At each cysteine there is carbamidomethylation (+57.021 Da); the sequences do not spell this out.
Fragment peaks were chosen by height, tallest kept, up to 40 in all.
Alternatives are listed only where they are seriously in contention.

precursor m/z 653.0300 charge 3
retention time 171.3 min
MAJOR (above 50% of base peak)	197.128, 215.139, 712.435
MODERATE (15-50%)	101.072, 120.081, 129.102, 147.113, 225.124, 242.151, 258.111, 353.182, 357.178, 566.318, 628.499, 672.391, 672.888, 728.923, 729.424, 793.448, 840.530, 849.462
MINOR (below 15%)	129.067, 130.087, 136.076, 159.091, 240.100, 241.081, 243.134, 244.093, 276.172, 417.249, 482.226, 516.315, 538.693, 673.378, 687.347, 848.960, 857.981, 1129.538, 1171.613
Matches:
1. ELQELNELFKPVVAAQK with an M+1 precursor (medium, 75%)
2. ELQELN(deam)ELFKPVVAAQK (very low, 15%)
Taxon: Homo sapiens; Measured neutral mass: 1956.068 Da (M+1 peak)
Peaks accounted for for the leading candidate: Imm-Q = 101.07; Imm-F = 120.08; y1-H2O = 129.10; y1-NH3 = 130.09; y1 = 147.11; PV internal = 197.13; a2 = 215.14; b2-H2O = 225.12; QE-H2O internal = 240.10; LQ internal = 242.15; b2 = 243.13; NE internal = 244.09; QE internal = 258.11; FK internal = 276.17; b3-H2O = 353.18; ELN internal = 357.18; y4 = 417.25; b4-H2O = 482.23; y5 = 516.32; y12++ = 672.39; y12++ 13C = 672.89; y7 = 712.44; y13++ = 728.92; y13++ 13C = 729.42; y14++ = 793.45; y8 = 840.53; y15-NH3++ = 848.96; y15-NH3++ 13C = 849.46

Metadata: The sample was sourced from Homo sapiens. Digest: trypsin. Peptide fragmentation: HCD.